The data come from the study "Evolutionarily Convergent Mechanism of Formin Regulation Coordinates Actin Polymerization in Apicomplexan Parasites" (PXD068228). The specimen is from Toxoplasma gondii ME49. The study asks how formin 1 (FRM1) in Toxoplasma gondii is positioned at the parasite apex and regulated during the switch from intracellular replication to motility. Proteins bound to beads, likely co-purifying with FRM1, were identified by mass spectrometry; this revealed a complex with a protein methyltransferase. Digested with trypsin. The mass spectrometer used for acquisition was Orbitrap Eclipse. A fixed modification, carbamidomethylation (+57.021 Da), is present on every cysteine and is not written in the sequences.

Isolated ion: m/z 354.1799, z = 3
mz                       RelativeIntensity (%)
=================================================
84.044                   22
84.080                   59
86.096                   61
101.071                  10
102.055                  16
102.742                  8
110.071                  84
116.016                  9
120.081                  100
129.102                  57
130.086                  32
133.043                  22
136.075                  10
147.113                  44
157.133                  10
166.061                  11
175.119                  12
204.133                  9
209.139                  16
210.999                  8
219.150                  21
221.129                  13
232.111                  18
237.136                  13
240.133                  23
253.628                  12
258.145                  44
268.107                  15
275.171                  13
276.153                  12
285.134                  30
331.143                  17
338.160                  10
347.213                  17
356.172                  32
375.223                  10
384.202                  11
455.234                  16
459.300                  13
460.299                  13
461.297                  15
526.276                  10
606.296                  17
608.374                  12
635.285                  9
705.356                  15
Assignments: 120.081 F immonium, 110.071 H immonium, 84.080 K-NH3 immonium, 129.102 y1-H2O+, 258.145 y2-H2O+, 147.113 y1+, 130.086 y1-NH3+, 356.172 b3+, 285.134 int(FH), 84.044 E-H2O immonium, 133.043 C(cam) immonium, 606.296 y5+, 331.143 int(VAC), 455.234 b4+, 102.055 E immonium, 209.139 int(HV-CO), 705.356 y6+, 237.136 int(HV), 276.153 y2+, 384.202 int(FHV), 526.276 b5+, 338.160 b3-H2O+, 375.223 y3+
Potential peptides:
1. AFHVACVEK (99%)
Mass error: +0.7 ppm
From protein: PLU-1 family protein (TGME49_253750, S8F7G4)
Protein's organism: Toxoplasma gondii
Neutral mass: 1059.518 Da
Order taken from the database: A1-H3